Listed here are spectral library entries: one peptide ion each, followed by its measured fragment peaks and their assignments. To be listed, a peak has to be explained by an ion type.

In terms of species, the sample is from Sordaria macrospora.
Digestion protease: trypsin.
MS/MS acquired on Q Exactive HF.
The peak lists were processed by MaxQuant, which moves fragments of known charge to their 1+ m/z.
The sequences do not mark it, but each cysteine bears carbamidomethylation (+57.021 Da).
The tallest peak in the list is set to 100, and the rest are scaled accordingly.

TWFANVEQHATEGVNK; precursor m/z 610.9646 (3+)
129.102 33 y1-H2O
147.113 23 y1
159.091 23 Imm-W
260.140 100 a2
261.158 30 y2
288.134 64 b2
333.155 22 int FAN
417.245 15 y4
698.845 30 y13 2+
718.369 16 y7
855.434 29 y8
966.457 16 y9-NH3
1112.539 21 y10
1325.639 27 y12
1543.749 88 y14
P(correct): 99%

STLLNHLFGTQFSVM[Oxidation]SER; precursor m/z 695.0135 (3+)
161.092 17 a2
171.077 10 b2-H2O
175.119 15 y1
189.087 20 b2
252.109 13 int NH
284.160 36 b3-H2O
302.171 9 b3
365.193 24 int LNH
391.193 23 y3
474.230 26 y4-CH4SO
478.278 17 int LLNH
538.228 52 y4
573.299 28 y5-CH4SO
637.299 29 y5
660.331 75 y6-CH4SO
666.355 19 b6
724.330 100 y6
779.444 31 b7
807.400 67 y7-CH4SO
871.399 85 y7
926.511 28 b8
935.459 10 y8-CH4SO
981.444 18 y8-H2O
983.541 7 b9
999.455 14 y8
1066.569 38 b10-H2O
1084.569 12 b10
1093.529 10 y10-CH4SO
1157.526 14 y10
1194.616 14 b11-H2O
1212.640 11 b11
1240.596 14 y11-CH4SO
1304.598 9 y11
1894.940 10 y16
P(correct): 99%

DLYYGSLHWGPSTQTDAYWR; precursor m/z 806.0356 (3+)
175.119 16 y1
201.124 91 a2
229.119 39 b2
324.146 9 int HW
392.183 17 b3
395.203 12 int GSLH
595.296 50 y4
710.326 13 y5
811.373 36 y6
939.432 17 y7
1224.568 40 y10
1281.583 100 y11
1467.678 39 y12
1604.719 39 y13
1843.831 19 y16-H2O
1861.862 64 y16
2024.929 73 y17
2187.983 53 y18
P(correct): 99%